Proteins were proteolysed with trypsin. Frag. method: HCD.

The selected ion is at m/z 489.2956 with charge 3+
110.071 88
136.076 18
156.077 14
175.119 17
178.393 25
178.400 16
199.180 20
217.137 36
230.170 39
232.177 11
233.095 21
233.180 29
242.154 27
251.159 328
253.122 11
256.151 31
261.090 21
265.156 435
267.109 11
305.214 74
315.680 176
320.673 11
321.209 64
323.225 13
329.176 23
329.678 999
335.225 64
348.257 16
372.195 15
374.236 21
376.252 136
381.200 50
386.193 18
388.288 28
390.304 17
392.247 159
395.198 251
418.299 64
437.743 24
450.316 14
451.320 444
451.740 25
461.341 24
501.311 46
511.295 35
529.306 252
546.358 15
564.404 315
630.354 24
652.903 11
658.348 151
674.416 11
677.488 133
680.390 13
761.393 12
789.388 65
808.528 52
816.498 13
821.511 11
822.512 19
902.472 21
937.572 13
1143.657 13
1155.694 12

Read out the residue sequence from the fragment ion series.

The precursor, m/z 489.2956 with charge state 3+, has neutral mass 1464.865 Da.

y series | from C-terminus | start H2O + H+ (19.018):
y1 451.320: +432.302 = K(+304.21)
y2 564.404: +113.084 = L/I
y3 677.488: +113.084 = L/I
y4 808.528: +131.040 = M
y5 937.572: +129.044 = E
Interval from the last y ion to the full peptide (MH+): 528.30 = a mass that would fit H + S, after taking off the terminal +304.21

b series, reading in from the N-terminus, initial value a proton (1.007):
b1 392.247: +391.240 = S with the terminal +304.21
b2 529.306: +137.059 = H
b3 658.348: +129.042 = E
b4 789.388: +131.040 = M
b5 902.472: +113.084 = L/I
Delta mass, final b ion to full peptide (MH+ minus water): 545.39 = a mass that would fit K(+304.21) + L/I

The peptide that matches is [+304.2071]-SHEMLIK[+304.2071], with a calculated mass of 1464.862 Da. The ladders do not distinguish L from I.

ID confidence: 0.99
Peak labels: 451.32 y1; 564.40 y2; 677.49 y3; 808.53 y4; 937.57 y5; 392.25 b1; 529.31 b2; 265.16 b2^2; 658.35 b3; 329.68 b3^2; 789.39 b4; 395.20 b4^2; 902.47 b5; 451.74 b5^2; 511.30 b2-H2O; 256.15 b2-H2O^2; 320.67 b3-H2O^2; 386.19 b4-H2O^2; 501.31 a2; 630.35 a3; 761.39 a4; 233.10 EM-CO internal; 261.09 EM internal; 267.11 HE internal; 110.07 imm(H); 305.21 cleaved tag